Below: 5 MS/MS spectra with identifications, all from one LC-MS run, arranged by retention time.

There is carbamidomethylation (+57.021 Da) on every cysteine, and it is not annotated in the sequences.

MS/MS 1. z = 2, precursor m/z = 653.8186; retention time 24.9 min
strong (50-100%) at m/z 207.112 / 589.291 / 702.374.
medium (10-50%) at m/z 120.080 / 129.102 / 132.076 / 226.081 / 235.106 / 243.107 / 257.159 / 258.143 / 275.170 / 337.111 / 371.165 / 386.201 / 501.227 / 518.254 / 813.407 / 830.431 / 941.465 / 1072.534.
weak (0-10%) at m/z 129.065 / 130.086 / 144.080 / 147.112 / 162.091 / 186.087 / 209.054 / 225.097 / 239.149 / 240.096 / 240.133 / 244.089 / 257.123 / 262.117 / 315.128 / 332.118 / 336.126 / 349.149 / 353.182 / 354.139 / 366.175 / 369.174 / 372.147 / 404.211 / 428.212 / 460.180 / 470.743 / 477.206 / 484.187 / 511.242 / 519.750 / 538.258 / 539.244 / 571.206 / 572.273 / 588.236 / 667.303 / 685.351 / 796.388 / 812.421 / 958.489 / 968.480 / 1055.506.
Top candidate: SFNQQLANEQK (prob. 0.99)
Peak identities: 207.112 (a2); 702.374 (y6); 589.291 (y5); 518.254 (y4); 813.407 (y7-17); 120.080 (immonium F); 386.201 (y3-18); 258.143 (y2-17); 243.107 (int NQ); 235.106 (b2); 830.431 (y7); 275.170 (y2); 1072.534 (y9); 941.465 (y8-17); 129.102 (y1-18); 501.227 (y4-17); 257.159 (y2-18); 371.165 (int NQQ); 477.206 (b4); 147.112 (y1); 812.421 (y7-18); 130.086 (y1-17); 354.139 (int NEQ-18); 1055.506 (y9-17); 958.489 (y8); 404.211 (y3); 685.351 (y6-17); 349.149 (b3); 470.743 (y8-18^2); 588.236 (b5-17); 372.147 (int NEQ); 315.128 (int ANE); 460.180 (b4-17); 262.117 (int FN); 428.212 (int LANE); 257.123 (int QQ); 332.118 (b3-17); 186.087 (int AN)

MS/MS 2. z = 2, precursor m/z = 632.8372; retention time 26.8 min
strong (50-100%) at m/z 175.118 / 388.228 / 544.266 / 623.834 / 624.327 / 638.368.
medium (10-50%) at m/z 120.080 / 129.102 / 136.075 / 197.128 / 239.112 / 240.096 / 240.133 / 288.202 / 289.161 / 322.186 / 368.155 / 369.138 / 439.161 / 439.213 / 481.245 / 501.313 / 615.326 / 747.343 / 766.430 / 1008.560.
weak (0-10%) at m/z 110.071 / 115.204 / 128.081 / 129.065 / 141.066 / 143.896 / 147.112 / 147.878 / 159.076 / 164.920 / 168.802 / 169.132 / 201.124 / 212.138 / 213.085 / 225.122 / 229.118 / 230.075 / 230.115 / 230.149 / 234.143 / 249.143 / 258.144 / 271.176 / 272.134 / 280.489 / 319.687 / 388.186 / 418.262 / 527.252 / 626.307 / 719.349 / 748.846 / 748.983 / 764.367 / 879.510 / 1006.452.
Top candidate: QQEIQHIVNR (prob. 0.99)
Peak identities: 623.834 (p-18^2); 624.327 (p-17^2); 638.368 (y5); 388.228 (y3); 175.118 (y1); 766.430 (y6); 240.096 (b2-17); 369.138 (b3-17); 501.313 (y4); 239.112 (b2-18); 1008.560 (y8); 747.343 (b6-17); 289.161 (y2); 368.155 (b3-18); 481.245 (b4-18); 879.510 (y7); 272.134 (y2-17); 764.367 (b6); 110.071 (immonium H); 319.687 (y5^2)

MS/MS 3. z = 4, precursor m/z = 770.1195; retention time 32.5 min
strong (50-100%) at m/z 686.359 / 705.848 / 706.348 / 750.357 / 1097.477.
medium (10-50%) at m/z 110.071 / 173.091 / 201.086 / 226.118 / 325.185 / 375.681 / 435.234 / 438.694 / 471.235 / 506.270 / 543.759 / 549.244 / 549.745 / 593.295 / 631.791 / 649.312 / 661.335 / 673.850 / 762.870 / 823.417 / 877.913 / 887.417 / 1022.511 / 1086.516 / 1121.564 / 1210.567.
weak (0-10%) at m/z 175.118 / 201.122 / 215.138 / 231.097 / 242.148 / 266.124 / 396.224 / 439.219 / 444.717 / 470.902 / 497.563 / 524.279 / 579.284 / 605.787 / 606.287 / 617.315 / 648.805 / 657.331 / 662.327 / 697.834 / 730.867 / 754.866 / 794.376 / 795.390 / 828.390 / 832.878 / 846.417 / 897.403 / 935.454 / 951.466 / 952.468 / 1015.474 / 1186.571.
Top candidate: AEIQHQSTSDLLTENPQVAQHPM[+15.9949]APYR (prob. 0.99)
Peak identities: 706.348 (y12^2 iso1); 750.357 (y6); 705.848 (y12^2); 686.359 (y6-64); 1097.477 (b10); 226.118 (int PQ); 673.850 (y12-64^2); 549.745 (b10^2 iso1); 1210.567 (b11); 887.417 (y7); 1022.511 (y9-64); 762.870 (y13^2); 435.234 (y3); 877.913 (y15^2); 823.417 (y7-64); 1086.516 (y9); 549.244 (b10^2); 201.086 (b2); 661.335 (int PQVAQH); 325.185 (int PQV); 110.071 (immonium H); 593.295 (y10^2); 543.759 (y9^2); 375.681 (y6^2); 506.270 (y4); 173.091 (a2); 470.902 (y12^3); 1015.474 (y8); 396.224 (int PQVA); 579.284 (b5); 648.805 (y11-17^2); 231.097 (int TE); 215.138 (int LT); 794.376 (b7); 606.287 (b11^2 iso1); 730.867 (y13-64^2); 662.327 (b12^2); 605.787 (b11^2); 242.148 (int IQ); 266.124 (int QH); 524.279 (int PQVAQ); 175.118 (y1)

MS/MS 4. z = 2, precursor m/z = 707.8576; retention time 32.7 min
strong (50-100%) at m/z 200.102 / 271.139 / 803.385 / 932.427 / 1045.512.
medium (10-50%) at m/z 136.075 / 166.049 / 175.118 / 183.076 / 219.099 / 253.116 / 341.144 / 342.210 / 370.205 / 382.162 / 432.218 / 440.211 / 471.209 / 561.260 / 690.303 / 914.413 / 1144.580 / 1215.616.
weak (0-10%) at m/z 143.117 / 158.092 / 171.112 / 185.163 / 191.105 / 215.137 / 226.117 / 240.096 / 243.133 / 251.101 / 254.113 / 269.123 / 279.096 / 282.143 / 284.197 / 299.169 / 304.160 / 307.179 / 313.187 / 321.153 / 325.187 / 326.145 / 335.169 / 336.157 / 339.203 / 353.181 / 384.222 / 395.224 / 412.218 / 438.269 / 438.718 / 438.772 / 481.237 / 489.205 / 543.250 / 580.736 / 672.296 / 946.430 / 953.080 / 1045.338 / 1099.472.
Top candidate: AQAVLELEEQER (prob. 0.99)
Peak identities: 271.139 (b3); 200.102 (b2); 1045.512 (y8); 932.427 (y7); 803.385 (y6); 183.076 (b2-17); 1215.616 (y10); 1144.580 (y9); 690.303 (y5); 561.260 (y4); 175.118 (y1); 914.413 (y7-18); 342.210 (a4); 370.205 (b4); 432.218 (y3); 254.113 (b3-17); 543.250 (y4-18); 304.160 (y2); 353.181 (b4-17); 215.137 (int LE-28); 171.112 (int AV); 672.296 (y5-18); 299.169 (int QAV); 243.133 (int LE); 284.197 (int AVL); 143.117 (int AV-28); 158.092 (y1-17)

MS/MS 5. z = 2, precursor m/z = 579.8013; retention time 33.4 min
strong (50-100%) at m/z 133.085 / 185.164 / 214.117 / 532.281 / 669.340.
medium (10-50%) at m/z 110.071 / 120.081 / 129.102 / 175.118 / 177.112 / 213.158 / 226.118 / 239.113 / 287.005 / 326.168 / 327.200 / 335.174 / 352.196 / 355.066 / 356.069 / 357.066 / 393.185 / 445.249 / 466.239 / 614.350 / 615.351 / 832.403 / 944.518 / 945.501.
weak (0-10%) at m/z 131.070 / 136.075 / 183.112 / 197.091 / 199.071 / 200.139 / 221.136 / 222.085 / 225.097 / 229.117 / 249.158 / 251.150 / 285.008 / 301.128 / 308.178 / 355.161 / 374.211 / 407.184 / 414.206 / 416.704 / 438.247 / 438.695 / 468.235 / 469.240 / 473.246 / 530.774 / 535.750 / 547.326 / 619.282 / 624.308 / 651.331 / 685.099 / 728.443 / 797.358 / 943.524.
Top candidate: VNLYHSAAAGR (prob. 0.99)
Peak identities: 669.340 (y7); 532.281 (y6); 214.117 (b2); 832.403 (y8); 175.118 (y1); 335.174 (y7^2); 445.249 (y5); 110.071 (immonium H); 327.200 (b3); 326.168 (y7-18^2); 197.091 (b2-17); 136.075 (immonium Y); 473.246 (y9^2); 651.331 (y7-18); 301.128 (int YH); 416.704 (y8^2); 374.211 (y4); 225.097 (int HS)

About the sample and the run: Species sampled: Homo sapiens. Fragmentation | HCD.